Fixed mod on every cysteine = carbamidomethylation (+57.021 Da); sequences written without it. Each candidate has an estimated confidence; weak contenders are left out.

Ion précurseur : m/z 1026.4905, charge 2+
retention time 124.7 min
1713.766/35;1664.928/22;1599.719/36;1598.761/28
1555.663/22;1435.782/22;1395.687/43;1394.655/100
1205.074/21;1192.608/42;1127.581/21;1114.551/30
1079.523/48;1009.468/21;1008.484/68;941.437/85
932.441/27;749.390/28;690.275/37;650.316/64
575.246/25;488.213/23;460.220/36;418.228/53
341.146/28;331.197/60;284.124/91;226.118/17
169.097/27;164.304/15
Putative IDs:
  VAPADGFSDLAMQVMTSPSK (almost certain)
Molecular formula: C88H142N22O30S2; Calculated mass: 2050.9704 Da; Precursor error: -1.9 ppm; Protein match: Golgi apparatus protein 1 (GLG1, Q92896); Species: Homo sapiens; Order taken from the database: V1-A2, P3-A4, G6-F7, S8-D9, M12-Q13, M15-T16, P18-K20
Fragment ions:
169.097,AP internal
284.124,PAD internal
331.197,y3
341.146,PADG internal
418.228,y4
460.220,QVMT internal
488.213,PADGF internal
575.246,PADGFS internal
650.316,y6
749.390,y7
932.441,y18-H2O++
941.437,y18++
1008.484,y9
1079.523,y10
1192.608,y11
1394.655,y13
1598.761,y15
1713.766,y16

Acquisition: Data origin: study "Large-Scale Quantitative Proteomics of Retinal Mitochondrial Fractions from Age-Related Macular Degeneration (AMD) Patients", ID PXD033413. Source organism: Homo sapiens. The sample: material: retinal pigment epithelium, organelle-enriched fraction; clinical group: early AMD (Minnesota Grading System stage 2). Proteins were cut into peptides with trypsin. Spectrometer: Orbitrap Fusion Lumos.